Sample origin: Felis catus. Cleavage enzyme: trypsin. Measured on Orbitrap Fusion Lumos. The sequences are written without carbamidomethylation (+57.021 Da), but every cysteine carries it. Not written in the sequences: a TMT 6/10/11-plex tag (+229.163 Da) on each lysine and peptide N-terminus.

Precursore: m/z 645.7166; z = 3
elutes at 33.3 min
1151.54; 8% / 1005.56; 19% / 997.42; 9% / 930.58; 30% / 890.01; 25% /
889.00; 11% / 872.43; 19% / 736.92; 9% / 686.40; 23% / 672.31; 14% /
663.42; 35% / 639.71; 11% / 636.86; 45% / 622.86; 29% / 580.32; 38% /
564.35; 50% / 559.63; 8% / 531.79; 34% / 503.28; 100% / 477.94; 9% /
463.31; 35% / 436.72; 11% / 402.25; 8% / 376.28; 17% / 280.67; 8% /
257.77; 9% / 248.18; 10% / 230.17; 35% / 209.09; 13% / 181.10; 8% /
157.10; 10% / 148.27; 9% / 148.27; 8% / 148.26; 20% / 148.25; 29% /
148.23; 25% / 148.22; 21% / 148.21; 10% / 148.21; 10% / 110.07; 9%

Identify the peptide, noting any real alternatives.
KESSDGPLVTSK
Chance of being right: 99%
Competing matches: none

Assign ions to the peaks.
cleaved tag = 230.17, y1 = 376.28, b3++ = 402.25, y2 = 463.31, b5++ = 503.28, b6++ = 531.79, y3 = 564.35, b7++ = 580.32, b8++ = 636.86, parent-H2O+++ = 639.71, y4 = 663.42, b9++ = 686.40, b10++ = 736.92, y7 = 930.58, b5 = 1005.56

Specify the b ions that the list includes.
b3, b5, b6, b7, b8, b9 and b10.

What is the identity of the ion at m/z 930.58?
m/z 930.58 represents y7, namely the last 7 residues (GPLVTSK), charge 1+.

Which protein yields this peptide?
SRP54-type proteins GTP-binding domain-containing protein (SRPRA, A0ABI7Z0A7), residues 175 to 186.

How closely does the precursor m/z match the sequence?
Computed m/z 645.7170, giving -0.7 ppm error.